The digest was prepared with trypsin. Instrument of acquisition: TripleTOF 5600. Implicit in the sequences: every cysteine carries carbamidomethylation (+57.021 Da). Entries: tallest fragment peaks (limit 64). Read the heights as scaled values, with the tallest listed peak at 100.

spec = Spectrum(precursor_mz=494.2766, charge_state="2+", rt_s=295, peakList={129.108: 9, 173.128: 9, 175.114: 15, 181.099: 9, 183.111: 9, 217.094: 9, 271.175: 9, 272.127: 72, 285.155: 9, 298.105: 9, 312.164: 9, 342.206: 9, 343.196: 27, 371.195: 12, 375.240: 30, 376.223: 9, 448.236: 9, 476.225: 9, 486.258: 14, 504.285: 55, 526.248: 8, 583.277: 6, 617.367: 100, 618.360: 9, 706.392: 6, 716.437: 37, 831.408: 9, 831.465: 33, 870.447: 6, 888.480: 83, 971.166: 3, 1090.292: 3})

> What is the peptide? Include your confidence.
VGDVIESIR 99%

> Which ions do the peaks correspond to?
375.240 -> y3; 504.285 -> y4; 617.367 -> y5; 716.437 -> y6; 831.465 -> y7; 888.480 -> y8; 272.127 -> b3; 371.195 -> b4; 271.175 -> y2-NH3; 342.206 -> internal VIE

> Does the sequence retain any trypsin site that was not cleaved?
Count: 0.

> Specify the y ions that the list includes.
y3, y4, y5, y6, y7 and y8.

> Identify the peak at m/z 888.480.
m/z 888.480 is labelled y8, which refers to the last 8 residues (GDVIESIR), charge 1+.

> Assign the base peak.
m/z 617.367 is y5: the last 5 residues (IESIR), charge 1+.